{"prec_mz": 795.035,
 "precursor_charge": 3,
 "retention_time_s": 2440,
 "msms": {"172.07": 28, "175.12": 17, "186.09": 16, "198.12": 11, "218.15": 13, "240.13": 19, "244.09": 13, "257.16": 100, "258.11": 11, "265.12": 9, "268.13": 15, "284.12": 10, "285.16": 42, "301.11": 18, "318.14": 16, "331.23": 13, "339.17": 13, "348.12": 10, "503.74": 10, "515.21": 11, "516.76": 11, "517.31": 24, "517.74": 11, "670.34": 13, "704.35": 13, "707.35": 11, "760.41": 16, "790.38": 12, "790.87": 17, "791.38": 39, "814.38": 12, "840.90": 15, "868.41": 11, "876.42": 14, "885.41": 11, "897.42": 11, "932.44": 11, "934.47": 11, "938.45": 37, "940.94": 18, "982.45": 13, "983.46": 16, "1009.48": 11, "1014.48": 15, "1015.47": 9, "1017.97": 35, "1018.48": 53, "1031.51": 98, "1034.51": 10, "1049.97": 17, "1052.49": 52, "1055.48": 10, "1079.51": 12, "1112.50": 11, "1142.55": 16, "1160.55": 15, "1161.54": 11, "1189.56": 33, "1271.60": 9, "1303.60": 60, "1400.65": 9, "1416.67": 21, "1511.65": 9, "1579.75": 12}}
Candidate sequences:
#1 (cam)-NLAM(ox)EATYINHNFSQQC(cam)LR, probability 0.60
Precursor neutral mass: 2382.083 Da
Ion assignments: 175.12 is y(1) +R; 704.35 is y(5); 791.38 is y(6) +S; 938.45 is y(7) +F; 1052.49 is y(8) +N; 1189.56 is y(9) +H; 1303.60 is y(10) +N; 1416.67 is y(11) +I; 1579.75 is y(12) +Y; 790.38 is y(12)++; 840.90 is y(13)++ +T; 876.42 is y(14)++ +A; 940.94 is y(15)++ +E; 1049.97 is y(17)++ +AM(ox); 172.07 is b(1) +(cam)-N; 285.16 is b(2) +L; 517.74 is y(8)-H2O++; 932.44 is y(15)-NH3++; 1017.97 is y(17)-CH4SO++; 268.13 is b(2)-NH3; 339.17 is b(3)-NH3; 257.16 is a(2); 265.12 is internal-TY; 348.12 is internal-AM(ox)E; 790.87 is y(12)++ M+1; 1018.48 is y(17)-CH4SO++ M+1

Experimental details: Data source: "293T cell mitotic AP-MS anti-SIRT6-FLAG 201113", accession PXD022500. Material from Homo sapiens was analysed. Recorded for this sample: strain: HEK293T; material: cells; treatment: paclitaxel (mitotic arrest); time: mitosis; medium: DMEM with 10% fetal bovine serum; extract: anti-FLAG immunoprecipitation, in-gel digest. Protease used: trypsin. MS instrument: Q Exactive HF | fragmentation: HCD.